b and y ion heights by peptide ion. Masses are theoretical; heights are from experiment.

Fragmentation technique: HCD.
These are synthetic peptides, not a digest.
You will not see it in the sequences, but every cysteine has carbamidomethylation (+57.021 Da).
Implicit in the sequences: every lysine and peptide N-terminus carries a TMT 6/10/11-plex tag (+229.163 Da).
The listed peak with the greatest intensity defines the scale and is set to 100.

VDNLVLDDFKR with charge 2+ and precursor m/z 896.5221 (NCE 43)
175.119 51.0 y1
329.239 38.0 b1
444.266 100.0 b2
532.377 7.0 y2
558.308 64.0 b3
671.393 47.0 b4
674.893 4.0 y9^2
679.445 67.0 y3
770.461 20.0 b5
794.472 43.0 y4
883.545 6.0 b6
909.499 7.0 y5
998.572 9.0 b7
1022.583 6.0 y6
1113.599 8.0 b8
1121.652 4.0 y7
1234.736 2.0 y8
1348.779 8.0 y9
1463.806 3.0 y10

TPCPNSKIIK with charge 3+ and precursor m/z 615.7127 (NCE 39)
331.218 100.0 b1
376.276 55.0 y1
480.355 8.0 y4^2
489.360 33.0 y2
523.871 12.0 y5^2
580.892 4.0 y6^2
588.301 16.0 b3
602.444 21.0 y3
622.347 14.0 b7^2
629.418 79.0 y7^2
678.889 15.0 b8^2
709.434 15.0 y8^2
735.431 8.0 b9^2
757.960 100.0 y9^2
886.429 2.0 b6
1356.771 4.0 b8

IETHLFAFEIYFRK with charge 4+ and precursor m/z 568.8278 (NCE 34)
343.254 3.0 b1
355.705 75.0 b4^2
376.276 5.0 y1
412.247 25.0 b5^2
421.758 2.0 y4^2
472.297 15.0 b2
478.300 11.0 y5^2
485.782 9.0 b6^2
521.300 7.0 b7^2
542.821 7.0 y6^2
567.322 3.0 y11^3
573.345 30.0 b3
594.834 1.0 b8^2
601.005 5.0 y12^3
616.355 23.0 y7^2
651.874 56.0 y8^2
659.356 5.0 b9^2
710.403 22.0 b4
725.408 100.0 y9^2
781.950 33.0 y10^2
823.488 1.0 b5

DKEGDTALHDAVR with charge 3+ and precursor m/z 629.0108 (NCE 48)
175.119 100.0 y1
274.187 7.6 y2
299.159 6.3 y5^2
345.224 89.9 y3
351.731 2.5 b2^2
416.252 7.6 b3^2
444.763 3.8 b4^2
460.251 19.0 y4
502.277 78.5 b5^2
552.800 39.2 b6^2
588.319 45.6 b7^2
597.310 11.4 y5
644.861 13.9 b8^2
770.918 2.5 y12^2
882.479 12.7 y8
1003.546 7.6 b5
1054.528 5.1 y10
1104.594 3.8 b6
1175.631 2.5 b7
1183.570 1.3 y11

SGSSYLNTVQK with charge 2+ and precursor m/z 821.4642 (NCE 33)
317.202 38.0 b1
374.224 19.0 b2
376.276 100.0 y1
461.256 29.0 b3
504.334 100.0 y2
548.288 36.0 b4
603.403 38.0 y3
704.450 32.0 y4
711.351 52.0 b5
818.493 54.0 y5
824.435 50.0 b6
931.577 25.0 y6
938.478 32.0 b7
1039.526 29.0 b8
1094.641 13.0 y7
1138.594 25.0 b9
1181.673 11.0 y8
1266.653 18.0 b10
1268.705 5.0 y9
1325.726 13.0 y10

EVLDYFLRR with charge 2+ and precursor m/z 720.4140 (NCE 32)
175.119 98.4 y1
331.220 8.1 y2
359.213 21.0 b1
458.281 14.5 b2
541.311 4.8 y8^2
571.365 9.7 b3
633.358 25.8 b8^2
686.392 100.0 b4
754.436 50.0 y5
849.456 14.5 b5
869.463 4.8 y6
982.547 4.8 y7
996.524 16.1 b6
1081.615 8.1 y8
1109.608 12.9 b7
1265.709 48.4 b8

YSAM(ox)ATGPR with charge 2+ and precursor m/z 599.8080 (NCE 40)
175.119 48.4 y1
272.172 25.0 y2
329.193 100.0 y3
393.234 84.4 b1
430.241 23.4 y4
480.266 45.3 b2
501.278 68.8 y5
551.303 65.6 b3
698.338 14.1 b4
769.375 7.8 b5
870.423 6.2 b6
927.444 4.7 b7

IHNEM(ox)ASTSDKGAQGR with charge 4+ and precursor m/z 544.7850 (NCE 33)
175.119 23.0 y1
232.140 6.0 y2
240.660 32.0 b2^2
297.682 68.0 b3^2
343.254 36.0 b1
362.203 88.0 b4^2
423.261 58.0 y6^2
435.721 49.0 b5^2
471.239 9.0 b6^2
480.313 71.0 b2
480.775 11.0 y7^2
488.258 11.0 y5
524.291 47.0 y8^2
528.261 5.0 y13^3
574.815 57.0 y9^2
594.356 17.0 b3
618.331 100.0 y10^2
653.849 87.0 y11^2
723.399 12.0 b4
727.367 14.0 y12^2

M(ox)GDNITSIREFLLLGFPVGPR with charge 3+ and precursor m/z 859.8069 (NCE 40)
175.119 23.6 y1
272.172 14.6 y2
329.193 19.1 y3
428.262 5.6 y4
525.314 37.1 y5
549.254 6.7 b3
617.327 3.4 b9^2
663.297 12.4 b4
672.383 12.4 y6
729.404 70.8 y7
750.938 5.6 y13^2
776.381 6.7 b5
807.480 14.6 y14^2
811.924 6.7 b12^2
842.488 64.1 y8
850.996 29.2 y15^2
868.466 6.7 b13^2
877.429 5.6 b6
901.520 16.9 y16^2
925.008 4.5 b14^2
953.519 7.9 b15^2
955.572 60.7 y9
958.062 9.0 y17^2
964.461 5.6 b7
1015.083 100.0 y18^2
1068.656 44.9 y10
1072.597 13.5 y19^2
1101.108 67.4 y20^2
1215.725 41.6 y11
1344.767 41.6 y12

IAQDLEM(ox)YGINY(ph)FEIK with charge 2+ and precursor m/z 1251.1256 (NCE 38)
343.254 60.0 b1
376.276 95.0 y1
414.291 37.0 b2
489.360 44.0 y2
542.350 26.0 b3
618.402 22.0 y3
657.377 100.0 b4
765.471 20.0 y4
770.461 25.0 b5
899.504 47.0 b6
1008.500 8.0 y5
1046.539 7.0 b7
1122.543 14.0 y6
1209.602 3.0 b8
1235.627 4.0 y7
1266.624 4.0 b9
1292.649 14.0 y8
1379.708 2.0 b10
1455.712 8.0 y9
1493.751 2.0 b11